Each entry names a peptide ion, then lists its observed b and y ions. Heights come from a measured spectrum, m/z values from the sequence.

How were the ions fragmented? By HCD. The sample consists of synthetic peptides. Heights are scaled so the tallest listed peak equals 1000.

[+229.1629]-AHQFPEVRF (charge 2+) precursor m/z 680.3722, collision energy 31
BEGIN PEAKS
166.086 ... 40 [y1]
301.207 ... 420 [b1]
322.187 ... 60 [y2]
357.200 ... 100 [b4++]
421.256 ... 1000 [y3]
438.266 ... 330 [b2]
470.248 ... 240 [b6++]
519.782 ... 80 [b7++]
530.272 ... 70 [y8++]
566.325 ... 540 [b3]
597.833 ... 360 [b8++]
647.351 ... 360 [y5]
713.393 ... 650 [b4]
794.420 ... 370 [y6]
810.446 ... 30 [b5]
922.478 ... 300 [y7]
939.489 ... 790 [b6]
1038.557 ... 110 [b7]
1059.537 ... 490 [y8]
END PEAKS

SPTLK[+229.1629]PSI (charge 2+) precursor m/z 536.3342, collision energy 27
BEGIN PEAKS
132.102 ... 20 [y1]
185.092 ... 200 [b2]
219.134 ... 50 [y2]
286.140 ... 50 [b3]
316.187 ... 1000 [y3]
378.744 ... 550 [b5++]
399.224 ... 50 [b4]
427.271 ... 20 [b6++]
470.787 ... 50 [b7++]
492.818 ... 110 [y7++]
673.445 ... 200 [y4]
756.482 ... 750 [b5]
786.529 ... 100 [y5]
887.576 ... 90 [y6]
END PEAKS

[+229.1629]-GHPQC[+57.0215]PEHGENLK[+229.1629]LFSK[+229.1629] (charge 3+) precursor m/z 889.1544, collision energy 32
BEGIN PEAKS
287.192 ... 636 [b1]
376.276 ... 636 [y1]
424.251 ... 1000 [b2]
463.308 ... 273 [y2]
610.376 ... 273 [y3]
649.362 ... 273 [b4]
654.426 ... 91 [y7++]
723.460 ... 364 [y4]
747.458 ... 91 [y9++]
809.393 ... 182 [b5]
815.988 ... 182 [y10++]
929.035 ... 273 [y12++]
972.002 ... 91 [b13++]
1009.051 ... 91 [y13++]
1035.488 ... 182 [b7]
1080.718 ... 91 [y5]
1121.606 ... 182 [y15++]
1172.547 ... 91 [b8]
1493.909 ... 91 [y9]
END PEAKS

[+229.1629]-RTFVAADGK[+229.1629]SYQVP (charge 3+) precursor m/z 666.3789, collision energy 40
BEGIN PEAKS
116.071 ... 1000 [y1]
193.639 ... 20 [b1++]
215.139 ... 160 [y2]
244.163 ... 60 [b2++]
317.697 ... 70 [b3++]
367.232 ... 100 [b4++]
386.271 ... 80 [b1]
402.750 ... 190 [b5++]
438.269 ... 110 [b6++]
495.782 ... 700 [b7++]
524.293 ... 40 [b8++]
634.387 ... 50 [b3]
702.922 ... 160 [b9++]
733.456 ... 100 [b4]
746.438 ... 300 [b10++]
804.493 ... 70 [b5]
827.969 ... 390 [b11++]
875.530 ... 50 [b6]
891.999 ... 400 [b12++]
990.557 ... 300 [b7]
1047.578 ... 20 [b8]
END PEAKS

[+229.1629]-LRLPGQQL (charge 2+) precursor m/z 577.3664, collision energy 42
BEGIN PEAKS
132.102 ... 387 [y1]
260.160 ... 194 [y2]
343.254 ... 419 [b1]
355.250 ... 129 [b4++]
383.760 ... 419 [b5++]
447.790 ... 1000 [b6++]
499.355 ... 709 [b2]
511.819 ... 355 [b7++]
542.293 ... 774 [y5]
612.439 ... 161 [b3]
655.377 ... 129 [y6]
766.514 ... 452 [b5]
811.478 ... 194 [y7]
894.572 ... 387 [b6]
END PEAKS

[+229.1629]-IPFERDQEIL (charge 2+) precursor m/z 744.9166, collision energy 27
BEGIN PEAKS
245.186 ... 30 [y2]
343.254 ... 1000 [b1]
436.763 ... 20 [b5++]
494.277 ... 190 [b6++]
502.287 ... 10 [y4]
558.306 ... 30 [b7++]
573.793 ... 20 [y9++]
587.375 ... 10 [b3]
622.827 ... 280 [b8++]
679.369 ... 390 [b9++]
716.418 ... 90 [b4]
773.415 ... 60 [y6]
987.546 ... 20 [b6]
1146.579 ... 710 [y9]
END PEAKS

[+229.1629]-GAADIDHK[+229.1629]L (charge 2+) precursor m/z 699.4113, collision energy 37
BEGIN PEAKS
287.192 ... 80 [b1]
358.229 ... 130 [b2]
429.266 ... 80 [b3]
489.360 ... 280 [y2]
544.293 ... 670 [b4]
556.319 ... 40 [y8++]
626.419 ... 910 [y3]
633.864 ... 310 [b8++]
657.377 ... 120 [b5]
741.446 ... 110 [y4]
772.404 ... 1000 [b6]
854.530 ... 200 [y5]
909.463 ... 160 [b7]
969.557 ... 50 [y6]
1040.594 ... 60 [y7]
1111.631 ... 60 [y8]
END PEAKS

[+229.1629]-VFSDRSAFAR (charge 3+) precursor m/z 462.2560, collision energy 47
BEGIN PEAKS
175.119 ... 1000 [y1]
246.156 ... 190 [y2]
329.239 ... 600 [b1]
354.201 ... 80 [y6++]
393.224 ... 220 [y3]
417.737 ... 160 [b5++]
461.253 ... 100 [b6++]
464.262 ... 240 [y4]
476.307 ... 220 [b2]
528.765 ... 80 [y9++]
551.294 ... 360 [y5]
563.339 ... 110 [b3]
678.366 ... 180 [b4]
END PEAKS

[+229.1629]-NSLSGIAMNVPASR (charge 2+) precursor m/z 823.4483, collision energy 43
BEGIN PEAKS
175.119 ... 620 [y1]
262.151 ... 160 [y2]
344.213 ... 640 [b1]
430.241 ... 670 [y4]
431.245 ... 750 [b2]
529.309 ... 210 [y5]
544.329 ... 320 [b3]
631.361 ... 290 [b4]
643.352 ... 130 [y6]
688.383 ... 1000 [b5]
774.393 ... 60 [y7]
801.467 ... 490 [b6]
845.430 ... 120 [y8]
872.504 ... 510 [b7]
958.514 ... 40 [y9]
1003.544 ... 140 [b8]
1015.535 ... 90 [y10]
1102.567 ... 100 [y11]
1117.587 ... 140 [b9]
1215.651 ... 40 [y12]
1302.683 ... 50 [y13]
END PEAKS

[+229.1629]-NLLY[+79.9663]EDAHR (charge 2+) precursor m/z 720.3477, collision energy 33
BEGIN PEAKS
175.119 ... 620 [y1]
312.178 ... 150 [y2]
344.213 ... 280 [b1]
383.215 ... 1000 [y3]
457.297 ... 250 [b2]
498.242 ... 80 [y4]
570.381 ... 180 [b3]
870.314 ... 60 [y6]
942.453 ... 70 [b5]
983.398 ... 130 [y7]
1057.480 ... 510 [b6]
1096.482 ... 100 [y8]
1128.518 ... 80 [b7]
1265.577 ... 150 [b8]
END PEAKS

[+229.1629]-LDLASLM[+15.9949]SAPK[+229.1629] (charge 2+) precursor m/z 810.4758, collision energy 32
BEGIN PEAKS
343.254 ... 190 [b1]
376.276 ... 160 [y1]
458.281 ... 520 [b2]
473.328 ... 1000 [y2]
544.366 ... 170 [y3]
571.365 ... 220 [b3]
631.398 ... 200 [y4]
639.352 ... 40 [y10++]
642.402 ... 270 [b4]
729.434 ... 200 [b5]
842.518 ... 190 [b6]
891.517 ... 50 [y6]
978.549 ... 100 [y7]
989.554 ... 70 [b7]
1049.586 ... 80 [y8]
1076.586 ... 50 [b8]
1147.623 ... 150 [b9]
1162.670 ... 80 [y9]
1277.697 ... 70 [y10]
END PEAKS

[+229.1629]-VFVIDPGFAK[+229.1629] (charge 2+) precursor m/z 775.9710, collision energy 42
BEGIN PEAKS
329.239 ... 1000 [b1]
374.731 ... 10 [y5++]
376.276 ... 540 [y1]
447.313 ... 280 [y2]
476.307 ... 860 [b2]
575.375 ... 430 [b3]
594.381 ... 80 [y3]
651.403 ... 90 [y4]
688.460 ... 90 [b4]
748.456 ... 840 [y5]
803.486 ... 300 [b5]
863.482 ... 60 [y6]
957.561 ... 20 [b7]
976.567 ... 20 [y7]
1075.635 ... 10 [y8]
1222.703 ... 10 [y9]
END PEAKS

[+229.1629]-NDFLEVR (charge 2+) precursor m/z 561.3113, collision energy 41
BEGIN PEAKS
175.119 ... 800 [y1]
274.187 ... 1000 [y2]
344.213 ... 150 [b1]
403.230 ... 50 [y3]
459.240 ... 960 [b2]
516.314 ... 50 [y4]
606.308 ... 710 [b3]
663.382 ... 390 [y5]
719.393 ... 360 [b4]
778.409 ... 50 [y6]
848.435 ... 280 [b5]
END PEAKS